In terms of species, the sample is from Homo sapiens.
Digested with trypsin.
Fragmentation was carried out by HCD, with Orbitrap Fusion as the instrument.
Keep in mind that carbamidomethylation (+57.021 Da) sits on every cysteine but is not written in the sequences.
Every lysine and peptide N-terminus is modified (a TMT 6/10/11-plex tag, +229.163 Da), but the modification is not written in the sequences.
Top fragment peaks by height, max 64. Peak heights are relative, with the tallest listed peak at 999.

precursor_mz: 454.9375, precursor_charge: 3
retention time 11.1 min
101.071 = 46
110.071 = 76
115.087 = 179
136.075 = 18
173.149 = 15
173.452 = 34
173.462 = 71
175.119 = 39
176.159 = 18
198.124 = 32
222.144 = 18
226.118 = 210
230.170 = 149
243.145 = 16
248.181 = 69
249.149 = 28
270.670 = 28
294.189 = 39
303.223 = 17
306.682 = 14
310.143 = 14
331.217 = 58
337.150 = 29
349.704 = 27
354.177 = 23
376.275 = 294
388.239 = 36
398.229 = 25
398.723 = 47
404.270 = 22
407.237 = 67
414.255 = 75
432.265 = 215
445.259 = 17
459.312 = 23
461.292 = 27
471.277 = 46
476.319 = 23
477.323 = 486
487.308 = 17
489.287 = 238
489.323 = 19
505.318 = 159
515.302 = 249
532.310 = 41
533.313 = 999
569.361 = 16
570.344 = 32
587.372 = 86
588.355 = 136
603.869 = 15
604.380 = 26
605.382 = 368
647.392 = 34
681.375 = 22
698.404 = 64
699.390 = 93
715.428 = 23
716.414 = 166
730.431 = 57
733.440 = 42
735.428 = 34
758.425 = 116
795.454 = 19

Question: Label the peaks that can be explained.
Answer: b3 = 533.31; y2 = 477.32; y3 = 605.38; y1 = 376.28; b3-H2O = 515.30; b2 = 432.27; int(PQ) = 226.12; y4-NH3 = 716.41; a3 = 505.32; intact tag = 230.17; y3-NH3 = 588.36; b5 = 758.43; y3-H2O = 587.37; b2-H2O = 414.26; y5-NH3^2 = 407.24; b1 = 331.22; a5 = 730.43; immonium Q = 101.07; y4 = 733.44; y3-H2O^2 = 294.19; int(PQ-CO) = 198.12; int(PQQ) = 354.18; y4-H2O = 715.43; y2-H2O = 459.31; a2 = 404.27; a1 = 303.22

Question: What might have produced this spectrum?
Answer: TTTPQQTK
Estimated probability: 99%

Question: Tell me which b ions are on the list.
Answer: b1, b2, b3 and b5.

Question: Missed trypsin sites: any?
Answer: The peptide contains none.

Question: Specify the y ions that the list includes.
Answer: y1, y2, y3 and y4.

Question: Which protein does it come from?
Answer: Methionine--tRNA ligase, cytoplasmic (MARS1, P56192), residues 357 to 364.